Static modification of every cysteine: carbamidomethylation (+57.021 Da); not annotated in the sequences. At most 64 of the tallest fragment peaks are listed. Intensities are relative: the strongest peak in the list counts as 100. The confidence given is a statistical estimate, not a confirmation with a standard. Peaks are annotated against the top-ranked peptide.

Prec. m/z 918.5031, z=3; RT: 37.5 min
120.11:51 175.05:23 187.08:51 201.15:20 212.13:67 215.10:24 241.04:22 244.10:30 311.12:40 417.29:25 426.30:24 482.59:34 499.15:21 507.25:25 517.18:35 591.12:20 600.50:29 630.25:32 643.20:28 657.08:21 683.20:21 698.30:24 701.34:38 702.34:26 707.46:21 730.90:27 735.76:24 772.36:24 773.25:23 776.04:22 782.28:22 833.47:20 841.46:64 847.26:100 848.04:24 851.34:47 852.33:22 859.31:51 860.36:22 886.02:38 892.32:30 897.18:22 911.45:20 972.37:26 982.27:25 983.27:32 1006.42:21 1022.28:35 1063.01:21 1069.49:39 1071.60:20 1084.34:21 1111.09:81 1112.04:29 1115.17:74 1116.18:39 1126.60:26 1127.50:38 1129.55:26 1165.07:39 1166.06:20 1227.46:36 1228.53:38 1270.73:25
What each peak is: {"y1 +R": 175.05, "y5": 517.18, "y6 +I": 630.25, "y7 +A": 701.34, "y8 +A": 772.36, "y9 +S": 859.31, "y10 +L": 972.37, "y11 +P": 1069.49, "y12 +G": 1126.60, "y13 +T": 1227.46, "y17^2+": 841.46, "y18^2+ +T": 892.32, "y20^2+ +FI": 1022.28, "y22^2+ +GE": 1115.17, "y23^2+ +V": 1165.07, "y25^3+ +PN": 847.26, "b2 +LT": 215.10, "b13^2+": 707.46, "b21^2+": 1063.01, "y5-H2O": 499.15, "b5-H2O": 507.25, "b13-H2O^2+": 698.30, "a2": 187.08, "y7-H2O or a7": 683.20, "imm. F": 120.11, "y9 isotope": 860.36}
Top hit: LTPNVGEFITHFGITGPLSAAIVATAR - 0.99
Modifications: none
Chemical formula: C126H201N33O36
Precursor mass error: -1.4 ppm
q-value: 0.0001
Protein's organism: Drosophila melanogaster
Measured neutral mass: 2752.487 Da
Order taken from the database: L1-T2, P3-N4, G6-E7, F8-I9, H11-G13, V23-A26

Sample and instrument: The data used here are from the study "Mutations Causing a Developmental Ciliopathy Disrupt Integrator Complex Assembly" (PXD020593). The study's record names Drosophila melanogaster and Homo sapiens. Conditions of this sample: strain: S2. Proteins were cut into peptides with trypsin. Instrument used: Orbitrap Fusion. MS2 resolution: low (0.5 m/z tolerance).